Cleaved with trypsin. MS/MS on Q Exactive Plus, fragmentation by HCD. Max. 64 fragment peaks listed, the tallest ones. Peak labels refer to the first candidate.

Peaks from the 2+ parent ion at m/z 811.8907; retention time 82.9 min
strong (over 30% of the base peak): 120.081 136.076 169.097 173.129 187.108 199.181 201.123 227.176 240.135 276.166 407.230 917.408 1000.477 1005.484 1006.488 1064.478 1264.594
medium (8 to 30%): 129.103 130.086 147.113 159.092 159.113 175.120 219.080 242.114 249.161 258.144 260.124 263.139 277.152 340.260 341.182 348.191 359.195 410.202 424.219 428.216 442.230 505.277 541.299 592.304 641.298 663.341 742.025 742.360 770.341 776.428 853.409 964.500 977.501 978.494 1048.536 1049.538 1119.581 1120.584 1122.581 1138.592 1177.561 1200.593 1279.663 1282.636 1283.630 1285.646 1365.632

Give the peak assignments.
147.113 y1 +K, 407.230 y3 +PY, 641.298 y5 +SM[Oxidation], 770.341 y6 +E, 917.408 y7 +F, 1064.478 y8 +F, 1177.561 y9 +L, 1264.594 y10 +S, 1365.632 y11 +T, 187.108 b2 +VS, 258.144 b3 +A, 359.195 b4 +T, 129.103 y1-H2O, 130.086 y1-NH3, 853.409 y7-CH4SO, 1000.477 y8-CH4SO, 1200.593 y10-CH4SO, 169.097 b2-H2O, 240.135 b3-H2O, 341.182 b4-H2O, 428.216 b5-H2O, 541.299 b6-H2O, 159.113 a2, 173.129 internal SL-CO, 201.123 internal SL, 242.114 internal SAT-H2O, 260.124 internal SAT, 348.191 internal SLF, 120.081 F immonium, 136.076 Y immonium

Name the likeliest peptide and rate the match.
VSATSLFFESM[Oxidation]PYK (confidence 99%)

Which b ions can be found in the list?
b2, b3 and b4.

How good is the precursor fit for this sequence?
theoretical_mz=811.8922; error=-1.8 ppm.

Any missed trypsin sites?
Zero missed sites.